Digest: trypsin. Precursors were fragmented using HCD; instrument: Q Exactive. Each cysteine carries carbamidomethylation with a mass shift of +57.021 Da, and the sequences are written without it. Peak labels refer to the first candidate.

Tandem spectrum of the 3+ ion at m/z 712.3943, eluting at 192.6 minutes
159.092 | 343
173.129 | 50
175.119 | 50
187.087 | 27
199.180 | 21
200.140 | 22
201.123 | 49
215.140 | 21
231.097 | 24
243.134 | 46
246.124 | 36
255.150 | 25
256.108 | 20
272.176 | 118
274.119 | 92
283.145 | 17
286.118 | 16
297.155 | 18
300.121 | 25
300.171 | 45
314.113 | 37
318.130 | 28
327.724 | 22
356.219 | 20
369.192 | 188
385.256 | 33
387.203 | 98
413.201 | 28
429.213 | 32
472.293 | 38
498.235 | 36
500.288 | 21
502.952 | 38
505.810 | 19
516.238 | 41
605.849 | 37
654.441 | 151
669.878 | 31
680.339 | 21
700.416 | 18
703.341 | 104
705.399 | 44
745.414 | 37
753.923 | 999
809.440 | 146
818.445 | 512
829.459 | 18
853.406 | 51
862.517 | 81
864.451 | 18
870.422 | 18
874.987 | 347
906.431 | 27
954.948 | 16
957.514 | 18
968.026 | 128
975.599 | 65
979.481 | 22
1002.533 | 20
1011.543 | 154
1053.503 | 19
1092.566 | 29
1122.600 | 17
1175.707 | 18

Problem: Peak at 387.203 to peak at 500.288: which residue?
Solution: Delta = 113.085; match: leucine or isoleucine (L/I) (residue mass 113.084).

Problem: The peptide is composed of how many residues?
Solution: The peptide has 18 residues.

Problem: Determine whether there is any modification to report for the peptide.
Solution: No, there is none to report.

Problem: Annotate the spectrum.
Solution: imm W (159.092), a2 (173.129), y1 (175.119), b2 (201.123), internal-IE-28 (215.140), internal-IE (243.134), internal-SW-28 (246.124), internal-SW-18 (256.108), internal-WI-28 (272.176), internal-SW (274.119), internal-PAQ (297.155), internal-WI (300.171), y5^2 (327.724), b3-18 (369.192), y3 (385.256), b3 (387.203), internal-WIE (429.213), a4 (472.293), b4 (500.288), y8^2 (505.810), y10^2 (605.849), y5 (654.441), y11^2 (669.878), y12^2 (705.399), y13-17^2 (745.414), y13^2 (753.923), y14-18^2 (809.440), y14^2 (818.445), y15^2 (874.987), y16^2 (968.026), b9-17 (979.481), y17-18^2 (1002.533), y17^2 (1011.543)

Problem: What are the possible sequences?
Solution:
#1 ISWIEPAQAELQDIRPLR - near certain